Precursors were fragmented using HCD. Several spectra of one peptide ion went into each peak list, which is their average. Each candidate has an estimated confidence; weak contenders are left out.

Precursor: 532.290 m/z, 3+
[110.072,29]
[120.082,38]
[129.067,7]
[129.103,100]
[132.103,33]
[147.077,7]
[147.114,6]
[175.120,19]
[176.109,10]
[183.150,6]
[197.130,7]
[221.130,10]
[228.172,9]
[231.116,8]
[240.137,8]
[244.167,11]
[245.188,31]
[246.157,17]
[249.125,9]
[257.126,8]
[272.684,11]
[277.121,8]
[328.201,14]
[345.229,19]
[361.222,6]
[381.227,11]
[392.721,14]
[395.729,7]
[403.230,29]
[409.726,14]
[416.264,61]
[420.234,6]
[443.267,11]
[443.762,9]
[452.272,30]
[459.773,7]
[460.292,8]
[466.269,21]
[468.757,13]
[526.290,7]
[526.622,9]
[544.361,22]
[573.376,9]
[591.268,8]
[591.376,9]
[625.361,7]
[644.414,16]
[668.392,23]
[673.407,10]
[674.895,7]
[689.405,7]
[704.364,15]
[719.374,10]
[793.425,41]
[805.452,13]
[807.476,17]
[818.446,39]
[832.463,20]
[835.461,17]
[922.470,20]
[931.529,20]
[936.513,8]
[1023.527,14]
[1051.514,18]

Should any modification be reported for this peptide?
Yes, specifically cyclisation to pyroglutamate on Q1.

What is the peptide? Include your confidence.
Q(pyro)IRPLSDEEKAGLR (confidence 0.99)

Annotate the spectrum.
416.264 [y4] | 793.425 [b7] | 544.361 [y5] | 922.470 [b8] | 345.229 [y3] | 175.120 [y1] | 1051.514 [b9] | 1023.527 [a9] | 328.201 [y3-NH3] | 392.721 [y7-H2O^2] | 272.684 [y5^2] | 381.227 [b3] | 673.407 [y6] | 526.622 [precursor-NH3^3] | 197.130 [a2] | 526.290 [precursor-H2O^3]

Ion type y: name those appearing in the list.
y1, y3, y4, y5 and y6.

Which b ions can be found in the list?
b3, b7, b8 and b9.

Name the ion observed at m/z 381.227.
m/z 381.227 is due to b3, that is, the first 3 residues (QIR), charge 1+.